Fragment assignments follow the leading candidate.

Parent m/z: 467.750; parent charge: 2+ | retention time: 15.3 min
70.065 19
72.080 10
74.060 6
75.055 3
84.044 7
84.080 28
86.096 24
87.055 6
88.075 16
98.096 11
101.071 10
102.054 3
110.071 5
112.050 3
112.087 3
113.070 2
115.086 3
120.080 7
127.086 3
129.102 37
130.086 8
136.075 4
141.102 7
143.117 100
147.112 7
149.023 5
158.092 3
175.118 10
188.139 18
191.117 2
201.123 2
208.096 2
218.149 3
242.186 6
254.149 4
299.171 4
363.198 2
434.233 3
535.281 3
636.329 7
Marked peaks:
* 175.118 = y1
* 363.198 = y3
* 434.233 = y4
* 535.281 = y5
* 636.329 = y6
* 299.171 = b2
* 158.092 = y1-NH3
* 143.117 = a1
* 74.060 = Imm-T
* 84.044 = Imm-Q-NH3
* 86.096 = Imm-L/I
* 101.071 = Imm-Q
* 112.087 = Imm-R-NH3
Possible identities:
1. (+57.02)-LQTTATSR (0.75)

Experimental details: Recorded for this sample: genotype: wild type. Proteins were proteolysed with trypsin. The fragments were produced by HCD.